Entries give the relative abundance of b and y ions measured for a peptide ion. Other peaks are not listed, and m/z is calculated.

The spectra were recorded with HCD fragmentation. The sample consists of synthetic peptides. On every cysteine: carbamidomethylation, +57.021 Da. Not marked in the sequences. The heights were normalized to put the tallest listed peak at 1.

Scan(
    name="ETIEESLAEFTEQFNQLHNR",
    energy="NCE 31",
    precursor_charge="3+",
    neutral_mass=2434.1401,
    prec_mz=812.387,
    data=[(175.119, 0.09, "y1"), (231.098, 1.00, "b2"), (289.162, 0.15, "y2"), (344.182, 0.16, "b3"), (426.221, 0.26, "y3"), (473.224, 0.17, "b4"), (528.770, 0.03, "y8++"), (539.305, 0.11, "y4"), (643.815, 0.09, "y10++"), (667.363, 0.06, "y5"), (717.350, 0.11, "y11++"), (781.406, 0.11, "y6"), (781.871, 0.14, "y12++"), (817.390, 0.29, "y13++"), (873.932, 0.11, "y14++"), (917.448, 0.25, "y15++"), (928.475, 0.14, "y7"), (981.969, 0.23, "y16++"), (1046.490, 0.32, "y17++"), (1056.533, 0.15, "y8"), (1103.032, 0.27, "y18++"), (1185.576, 0.11, "y9"), (1286.624, 0.17, "y10"), (1433.692, 0.07, "y11"), (1562.735, 0.07, "y12")]
)

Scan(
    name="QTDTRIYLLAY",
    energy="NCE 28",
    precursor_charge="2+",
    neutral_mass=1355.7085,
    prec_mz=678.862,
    data=[(182.081, 0.88, "y1"), (230.114, 0.05, "b2"), (253.118, 0.93, "y2"), (358.190, 0.02, "b6++"), (366.202, 0.12, "y3"), (439.722, 0.32, "b7++"), (479.286, 0.02, "y4"), (496.264, 0.80, "b8++"), (506.795, 0.02, "y8++"), (552.806, 0.33, "b9++"), (588.325, 0.19, "b10++"), (602.289, 0.06, "b5"), (715.373, 0.11, "b6"), (878.437, 0.32, "b7"), (911.535, 0.02, "y7"), (991.521, 1.00, "b8"), (1012.583, 0.07, "y8"), (1104.605, 0.89, "b9"), (1127.609, 0.15, "y9"), (1175.642, 0.35, "b10"), (1228.657, 0.05, "y10")]
)

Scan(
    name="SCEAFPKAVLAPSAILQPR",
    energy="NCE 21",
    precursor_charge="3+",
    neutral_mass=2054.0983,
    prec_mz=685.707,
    data=[(272.172, 0.09, "y2"), (313.703, 0.02, "y5++"), (377.113, 0.02, "b3"), (400.230, 0.09, "y3"), (441.264, 1.00, "y8++"), (448.150, 0.02, "b4"), (476.782, 0.11, "y9++"), (495.739, 0.02, "b9++"), (513.314, 0.14, "y4"), (552.281, 0.08, "b10++"), (587.800, 0.10, "b11++"), (595.218, 0.02, "b5"), (626.398, 0.12, "y5"), (636.326, 0.04, "b12++"), (679.842, 0.04, "b13++"), (682.425, 0.03, "y13++"), (697.436, 0.09, "y6"), (715.361, 0.07, "b14++"), (771.903, 0.06, "b15++"), (784.468, 0.08, "y7"), (828.445, 0.03, "b16++"), (881.520, 0.35, "y8"), (892.474, 0.03, "b17++"), (952.557, 0.04, "y9"), (990.471, 0.03, "b9"), (1103.555, 0.05, "b10"), (1174.593, 0.26, "b11")]
)

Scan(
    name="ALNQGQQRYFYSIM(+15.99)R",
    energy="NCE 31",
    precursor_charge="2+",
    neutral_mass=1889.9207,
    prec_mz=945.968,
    data=[(175.119, 1.00, "y1"), (185.128, 0.19, "b2"), (299.171, 0.20, "b3"), (322.154, 0.08, "y2"), (427.230, 0.13, "b4"), (484.251, 0.07, "b5"), (522.270, 0.12, "y4"), (603.804, 0.07, "b10++"), (612.310, 0.05, "b6"), (685.334, 0.14, "y5"), (685.336, 0.14, "b11++"), (728.852, 0.06, "b12++"), (732.856, 0.08, "y11++"), (740.369, 0.05, "b7"), (796.886, 0.08, "y12++"), (832.402, 0.09, "y6"), (896.470, 0.33, "b8"), (995.466, 0.09, "y7"), (1059.533, 0.10, "b9"), (1206.601, 0.15, "b10"), (1369.665, 0.22, "b11"), (1456.697, 0.13, "b12"), (1569.781, 0.18, "b13"), (1716.816, 0.04, "b14")]
)

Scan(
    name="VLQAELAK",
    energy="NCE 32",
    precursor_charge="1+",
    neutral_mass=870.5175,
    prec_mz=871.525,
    data=[(331.234, 0.64, "y3"), (341.218, 0.39, "b3"), (412.255, 0.38, "b4"), (460.277, 0.36, "y4"), (531.314, 0.45, "y5"), (541.298, 1.00, "b5"), (654.382, 0.75, "b6"), (659.372, 0.33, "y6"), (725.419, 0.63, "b7")]
)

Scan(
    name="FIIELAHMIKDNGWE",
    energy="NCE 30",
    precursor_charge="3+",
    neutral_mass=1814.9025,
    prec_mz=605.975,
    data=[(148.060, 0.21, "y1"), (261.160, 0.54, "b2"), (334.140, 0.13, "y2"), (374.244, 0.02, "b3"), (503.286, 0.02, "b4"), (565.258, 0.23, "y9++"), (600.777, 0.12, "y10++"), (657.319, 0.19, "y11++"), (721.840, 0.25, "y12++"), (748.326, 0.16, "y6"), (778.382, 1.00, "y13++"), (824.466, 0.03, "b7"), (834.924, 0.14, "y14++"), (834.932, 0.14, "b14++"), (861.410, 0.21, "y7"), (992.451, 0.22, "y8"), (1129.510, 0.20, "y9"), (1200.547, 0.08, "y10"), (1313.631, 0.05, "y11")]
)

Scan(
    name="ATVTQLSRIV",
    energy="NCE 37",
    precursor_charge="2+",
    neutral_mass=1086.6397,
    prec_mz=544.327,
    data=[(118.086, 0.03, "y1"), (173.092, 0.30, "b2"), (231.170, 0.05, "y2"), (272.160, 0.02, "b3"), (358.227, 0.01, "y6++"), (373.208, 0.07, "b4"), (387.271, 0.08, "y3"), (408.751, 0.02, "y7++"), (474.303, 0.46, "y4"), (501.267, 0.01, "b5"), (587.388, 0.65, "y5"), (614.351, 0.01, "b6"), (715.446, 0.51, "y6"), (816.494, 1.00, "y7"), (857.484, 0.08, "b8"), (915.562, 0.27, "y8"), (970.568, 0.01, "b9"), (1016.610, 0.01, "y9")]
)

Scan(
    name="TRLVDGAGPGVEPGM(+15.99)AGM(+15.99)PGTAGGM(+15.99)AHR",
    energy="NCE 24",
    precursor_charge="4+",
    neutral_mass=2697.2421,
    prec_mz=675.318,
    data=[(175.119, 0.06, "y1"), (258.156, 0.01, "b2"), (312.178, 0.01, "y2"), (322.650, 0.02, "y6++"), (358.169, 0.03, "y7++"), (434.238, 0.01, "b9++"), (462.749, 0.12, "b10++"), (470.309, 0.05, "b4"), (483.873, 0.02, "y15+++"), (485.730, 0.11, "y10++"), (512.283, 0.16, "b11++"), (516.224, 0.48, "y16+++"), (530.250, 0.02, "y4"), (559.238, 0.04, "y17+++"), (559.247, 0.04, "y11++"), (576.804, 0.13, "b12++"), (585.336, 0.09, "b5"), (587.272, 0.02, "y5"), (587.758, 0.03, "y12++"), (623.277, 0.08, "y13++"), (643.619, 0.05, "y20+++"), (644.293, 0.14, "y6"), (696.794, 0.04, "y14++"), (713.394, 0.15, "b7"), (715.330, 0.08, "y7"), (725.305, 0.08, "y15++"), (727.359, 0.02, "b15++"), (770.416, 0.31, "b8"), (773.832, 1.00, "y16++"), (816.378, 0.06, "y8"), (838.353, 0.11, "y17++"), (873.400, 0.03, "y9"), (924.490, 0.20, "b10"), (970.452, 0.12, "y10"), (1023.558, 0.10, "b11"), (1152.601, 0.24, "b12")]
)

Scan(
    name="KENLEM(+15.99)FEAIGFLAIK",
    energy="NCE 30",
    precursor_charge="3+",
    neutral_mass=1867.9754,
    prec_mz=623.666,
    data=[(147.113, 0.10, "y1"), (258.145, 0.03, "b2"), (260.197, 0.10, "y2"), (307.661, 0.02, "b5++"), (331.234, 0.11, "y3"), (372.188, 0.04, "b3"), (381.179, 0.20, "b6++"), (381.250, 0.07, "y7++"), (444.318, 0.08, "y4"), (454.713, 0.03, "b7++"), (485.272, 0.10, "b4"), (519.234, 0.08, "b8++"), (554.753, 0.05, "b9++"), (591.386, 0.11, "y5"), (614.314, 0.19, "b5"), (648.408, 1.00, "y6"), (761.350, 0.37, "b6"), (761.492, 0.35, "y7"), (806.426, 0.01, "y14++"), (832.529, 0.58, "y8"), (908.418, 0.24, "b7"), (961.572, 0.12, "y9"), (1037.461, 0.14, "b8"), (1108.498, 0.27, "b9")]
)

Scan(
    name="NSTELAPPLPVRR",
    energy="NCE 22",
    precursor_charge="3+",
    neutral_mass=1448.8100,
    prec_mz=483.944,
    data=[(175.119, 0.01, "y1"), (202.082, 0.23, "b2"), (264.174, 0.01, "y4++"), (303.130, 0.03, "b3"), (369.243, 0.01, "y6++"), (417.769, 0.40, "y7++"), (432.173, 0.04, "b4"), (453.288, 0.41, "y8++"), (509.830, 0.54, "y9++"), (527.341, 0.02, "y4"), (545.257, 0.02, "b5"), (574.351, 0.69, "y10++"), (624.875, 1.00, "y11++"), (668.391, 0.13, "y12++")]
)

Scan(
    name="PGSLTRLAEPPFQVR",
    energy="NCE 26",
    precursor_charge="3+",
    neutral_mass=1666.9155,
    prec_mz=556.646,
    data=[(155.081, 0.11, "b2"), (175.119, 0.03, "y1"), (242.114, 0.07, "b3"), (306.677, 0.02, "b6++"), (323.687, 0.04, "y5++"), (355.198, 0.02, "b4"), (363.219, 0.04, "b7++"), (372.214, 0.74, "y6++"), (398.737, 0.09, "b8++"), (402.246, 0.01, "y3"), (456.245, 0.01, "b5"), (463.259, 0.38, "b9++"), (511.785, 0.16, "b10++"), (549.314, 0.04, "y4"), (560.311, 0.01, "b11++"), (612.346, 0.01, "b6"), (633.846, 0.01, "b12++"), (646.367, 0.30, "y5"), (657.370, 0.15, "y11++"), (697.875, 0.04, "b13++"), (713.912, 0.09, "y12++"), (743.420, 0.40, "y6"), (757.428, 0.42, "y13++"), (785.939, 1.00, "y14++"), (796.468, 0.06, "b8"), (872.462, 0.05, "y7"), (925.510, 0.40, "b9"), (943.500, 0.01, "y8")]
)

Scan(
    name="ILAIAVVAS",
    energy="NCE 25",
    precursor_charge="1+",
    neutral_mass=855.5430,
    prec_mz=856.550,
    data=[(227.175, 0.03, "b2"), (276.155, 0.01, "y3"), (298.213, 0.18, "b3"), (375.224, 0.02, "y4"), (411.297, 0.13, "b4"), (446.261, 0.04, "y5"), (482.334, 0.43, "b5"), (559.345, 0.03, "y6"), (581.402, 1.00, "b6"), (630.382, 0.02, "y7"), (680.471, 0.61, "b7"), (751.508, 0.28, "b8")]
)